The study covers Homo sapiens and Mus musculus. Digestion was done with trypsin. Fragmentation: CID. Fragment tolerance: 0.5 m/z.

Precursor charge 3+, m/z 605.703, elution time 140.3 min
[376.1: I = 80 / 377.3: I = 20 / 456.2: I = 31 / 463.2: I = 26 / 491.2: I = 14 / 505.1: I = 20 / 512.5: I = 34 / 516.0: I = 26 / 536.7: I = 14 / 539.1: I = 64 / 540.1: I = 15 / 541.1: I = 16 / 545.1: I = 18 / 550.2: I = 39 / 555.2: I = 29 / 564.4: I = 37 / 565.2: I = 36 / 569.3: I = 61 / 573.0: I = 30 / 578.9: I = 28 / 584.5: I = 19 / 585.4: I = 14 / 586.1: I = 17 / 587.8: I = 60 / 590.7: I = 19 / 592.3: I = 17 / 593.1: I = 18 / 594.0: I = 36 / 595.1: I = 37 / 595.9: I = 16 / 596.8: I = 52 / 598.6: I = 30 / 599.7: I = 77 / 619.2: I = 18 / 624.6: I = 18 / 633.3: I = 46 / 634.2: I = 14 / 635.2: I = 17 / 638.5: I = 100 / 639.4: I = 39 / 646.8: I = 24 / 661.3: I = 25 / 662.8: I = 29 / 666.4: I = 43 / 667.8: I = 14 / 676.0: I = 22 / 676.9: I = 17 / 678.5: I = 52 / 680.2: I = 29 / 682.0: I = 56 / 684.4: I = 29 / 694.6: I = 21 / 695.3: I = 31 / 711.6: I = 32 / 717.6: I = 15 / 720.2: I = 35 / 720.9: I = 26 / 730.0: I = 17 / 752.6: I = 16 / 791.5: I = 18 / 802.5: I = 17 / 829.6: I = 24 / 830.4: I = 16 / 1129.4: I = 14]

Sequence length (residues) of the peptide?
Peptide length = 11 residues.

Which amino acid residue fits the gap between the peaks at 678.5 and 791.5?
Peak-to-peak difference 113.0; matches leucine or isoleucine (L/I), residue mass 113.1.

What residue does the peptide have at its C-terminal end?
K (lysine).

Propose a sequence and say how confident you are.
[TMT6plex]-RIPWELLQSSK[TMT6plex], near certain, 98%

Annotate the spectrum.
376.1 y1
463.2 y2
550.2 y3
678.5 y4
791.5 y5
456.2 b5²⁺
569.3 b7²⁺
633.3 b8²⁺
720.9 b10²⁺
599.7 precursor-H2O³⁺

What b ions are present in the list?
b5, b7, b8 and b10.

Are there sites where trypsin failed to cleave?
1 left uncut: after R1.

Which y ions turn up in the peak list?
y1, y2, y3, y4 and y5.